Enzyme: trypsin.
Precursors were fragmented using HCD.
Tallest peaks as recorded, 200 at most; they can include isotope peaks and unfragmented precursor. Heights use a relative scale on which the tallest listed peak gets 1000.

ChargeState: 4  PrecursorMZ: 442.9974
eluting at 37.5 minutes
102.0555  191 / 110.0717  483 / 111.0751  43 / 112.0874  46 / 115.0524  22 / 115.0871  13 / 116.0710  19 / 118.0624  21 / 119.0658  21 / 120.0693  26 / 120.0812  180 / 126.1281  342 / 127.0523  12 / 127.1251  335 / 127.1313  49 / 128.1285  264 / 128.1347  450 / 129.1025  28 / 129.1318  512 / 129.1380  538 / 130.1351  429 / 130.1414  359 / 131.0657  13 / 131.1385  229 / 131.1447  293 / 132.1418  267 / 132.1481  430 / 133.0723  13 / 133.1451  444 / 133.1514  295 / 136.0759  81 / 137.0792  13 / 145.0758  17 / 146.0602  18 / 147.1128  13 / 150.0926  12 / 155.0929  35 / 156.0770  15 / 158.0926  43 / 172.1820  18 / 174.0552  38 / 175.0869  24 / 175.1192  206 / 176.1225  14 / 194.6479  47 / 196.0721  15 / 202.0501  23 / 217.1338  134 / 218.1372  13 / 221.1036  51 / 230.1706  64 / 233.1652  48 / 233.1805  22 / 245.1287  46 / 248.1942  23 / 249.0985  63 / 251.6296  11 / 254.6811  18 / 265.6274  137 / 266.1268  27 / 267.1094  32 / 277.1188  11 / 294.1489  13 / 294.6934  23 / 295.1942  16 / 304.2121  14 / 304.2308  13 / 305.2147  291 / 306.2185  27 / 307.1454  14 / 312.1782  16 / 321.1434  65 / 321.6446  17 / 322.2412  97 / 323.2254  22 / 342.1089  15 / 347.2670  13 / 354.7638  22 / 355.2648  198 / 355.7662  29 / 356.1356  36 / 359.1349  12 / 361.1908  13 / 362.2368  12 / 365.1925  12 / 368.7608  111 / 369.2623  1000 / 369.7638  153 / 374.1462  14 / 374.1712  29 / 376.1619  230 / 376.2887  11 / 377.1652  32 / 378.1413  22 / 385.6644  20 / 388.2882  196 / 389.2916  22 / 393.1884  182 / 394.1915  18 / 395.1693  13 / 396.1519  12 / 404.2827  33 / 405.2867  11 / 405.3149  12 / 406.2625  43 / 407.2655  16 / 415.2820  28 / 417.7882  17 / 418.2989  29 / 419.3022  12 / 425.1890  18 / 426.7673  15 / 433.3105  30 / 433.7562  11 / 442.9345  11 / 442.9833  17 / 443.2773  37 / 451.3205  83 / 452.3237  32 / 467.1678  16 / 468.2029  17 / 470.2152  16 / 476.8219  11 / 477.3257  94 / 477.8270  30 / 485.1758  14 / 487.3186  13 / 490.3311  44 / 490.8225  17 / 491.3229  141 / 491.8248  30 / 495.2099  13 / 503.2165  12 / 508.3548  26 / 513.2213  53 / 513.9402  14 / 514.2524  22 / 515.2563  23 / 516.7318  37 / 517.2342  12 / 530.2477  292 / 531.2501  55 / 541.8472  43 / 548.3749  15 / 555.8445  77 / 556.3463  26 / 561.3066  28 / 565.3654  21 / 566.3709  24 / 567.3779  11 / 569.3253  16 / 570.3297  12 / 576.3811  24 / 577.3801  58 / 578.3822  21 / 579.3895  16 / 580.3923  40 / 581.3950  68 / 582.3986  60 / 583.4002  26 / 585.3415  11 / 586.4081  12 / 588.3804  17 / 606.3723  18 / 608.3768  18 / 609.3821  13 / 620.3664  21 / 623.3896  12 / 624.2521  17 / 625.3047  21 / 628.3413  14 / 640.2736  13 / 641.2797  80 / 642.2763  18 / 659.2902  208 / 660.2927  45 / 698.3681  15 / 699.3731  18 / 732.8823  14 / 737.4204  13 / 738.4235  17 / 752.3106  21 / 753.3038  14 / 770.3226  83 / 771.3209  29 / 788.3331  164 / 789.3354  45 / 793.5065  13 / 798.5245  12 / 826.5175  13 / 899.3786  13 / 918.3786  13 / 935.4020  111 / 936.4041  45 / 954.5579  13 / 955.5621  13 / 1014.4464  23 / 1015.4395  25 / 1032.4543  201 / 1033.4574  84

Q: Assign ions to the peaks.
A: 102.0555 [imm(E)]; 110.0717 [imm(H)]; 111.0751 [imm(H) isotope]; 112.0874 [imm(R-NH3)]; 120.0812 [imm(F)]; 126.1281 [tag reporter]; 127.1251 [tag reporter]; 127.1313 [tag reporter]; 128.1285 [tag reporter]; 128.1347 [tag reporter]; 129.1318 [tag reporter]; 129.1380 [tag reporter]; 130.1351 [tag reporter]; 130.1414 [tag reporter]; 131.1385 [tag reporter]; 131.1447 [tag reporter]; 132.1418 [tag reporter]; 132.1481 [tag reporter]; 133.1451 [tag reporter]; 133.1514 [tag reporter]; 158.0926 [y1-NH3]; 175.1192 [y1]; 176.1225 [y1 isotope]; 217.1338 [internal-PF-CO]; 218.1372 [internal-PF-CO isotope]; 245.1287 [internal-PF]; 249.0985 [internal-EH-H2O]; 265.6274 [y3 2+]; 266.1268 [y3 2+ isotope]; 267.1094 [internal-EH]; 277.1188 [internal-FE]; 305.2147 [cleaved tag]; 306.2185 [cleaved tag isotope]; 321.1434 [y4-H2O 2+]; 321.6446 [y4-H2O 2+ isotope]; 356.1356 [internal-HW[Dioxidation]]; 369.2623 [b1 2+]; 369.7638 [b1 2+ isotope]; 374.1712 [internal-PFE]; 376.1619 [y2-NH3]; 377.1652 [y2-NH3 isotope]; 378.1413 [internal-EEH-H2O]; 385.6644 [y5-H2O 2+]; 393.1884 [y2]; 394.1915 [y2 isotope]; 396.1519 [internal-EEH]; 417.7882 [b2 2+]; 467.1678 [internal-EHW[Dioxidation]-H2O]; 468.2029 [y6 2+]; 485.1758 [internal-EHW[Dioxidation]]; 491.3229 [b3 2+]; 491.8248 [b3 2+ isotope]; 503.2165 [internal-PFEE]; 513.2213 [y3-NH3]; 516.7318 [y7 2+]; 517.2342 [y7 2+ isotope]; 530.2477 [y3]; 531.2501 [y3 isotope]; 555.8445 [b4 2+]; 556.3463 [b4 2+ isotope]; 620.3664 [b5 2+]; 640.2736 [internal-PFEEH]; 641.2797 [y4-H2O]; 659.2902 [y4]; 660.2927 [y4 isotope]; 770.3226 [y5-H2O]; 771.3209 [y5-H2O isotope]; 788.3331 [y5]; 789.3354 [y5 isotope]; 918.3786 [y6-NH3]; 935.4020 [y6]; 936.4041 [y6 isotope]; 1014.4464 [y7-H2O]; 1032.4543 [y7]; 1033.4574 [y7 isotope]

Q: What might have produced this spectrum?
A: [TMTpro]-K[TMTpro]PFEEHW[Dioxidation]R
Chance of being right: 0.90

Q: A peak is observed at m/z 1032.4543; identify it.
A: Assignment for m/z 1032.4543: y7, i.e. the last 7 residues (PFEEHWR), charge 1+.